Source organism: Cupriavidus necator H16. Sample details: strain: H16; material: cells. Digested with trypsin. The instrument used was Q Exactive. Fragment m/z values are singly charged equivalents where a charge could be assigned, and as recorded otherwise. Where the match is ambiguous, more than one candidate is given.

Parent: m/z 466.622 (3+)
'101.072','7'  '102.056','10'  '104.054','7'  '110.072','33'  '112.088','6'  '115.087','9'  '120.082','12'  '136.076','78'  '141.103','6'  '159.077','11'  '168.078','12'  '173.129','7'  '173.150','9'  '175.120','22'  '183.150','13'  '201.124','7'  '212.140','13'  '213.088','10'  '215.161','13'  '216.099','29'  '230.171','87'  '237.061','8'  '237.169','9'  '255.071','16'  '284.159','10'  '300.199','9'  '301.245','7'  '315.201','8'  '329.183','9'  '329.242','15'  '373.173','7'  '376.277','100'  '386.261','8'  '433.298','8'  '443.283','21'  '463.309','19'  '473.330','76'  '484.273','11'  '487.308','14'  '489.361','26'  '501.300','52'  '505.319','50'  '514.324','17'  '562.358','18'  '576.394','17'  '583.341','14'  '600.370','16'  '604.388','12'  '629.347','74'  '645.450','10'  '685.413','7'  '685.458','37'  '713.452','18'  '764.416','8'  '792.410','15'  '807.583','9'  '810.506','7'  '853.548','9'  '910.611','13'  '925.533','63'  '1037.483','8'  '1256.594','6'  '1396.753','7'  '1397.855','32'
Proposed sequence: (+229.16)-RDVLPDPK(+229.16) (99%)
Modified residues: a TMT 6/10/11-plex tag on the N-terminus and a TMT 6/10/11-plex tag on K8
Share of listed intensity explained: 41%
From protein: Small ribosomal subunit protein uS7 (rpsG, Q0K610)
Precursor neutral mass: 1396.844 Da
Ions assigned:
ion	m/z
y(1)	376.277
y(2)	473.330
y(2)++	237.169
y(4)	685.413
b(2)	501.300
b(3)	600.370
b(4)	713.452
b(5)	810.506
b(6)	925.533
b(2)-NH3	484.273
b(3)-NH3	583.341
a(4)	685.458
precursor	1397.855
imm R-NH3	112.088
intact tag	230.171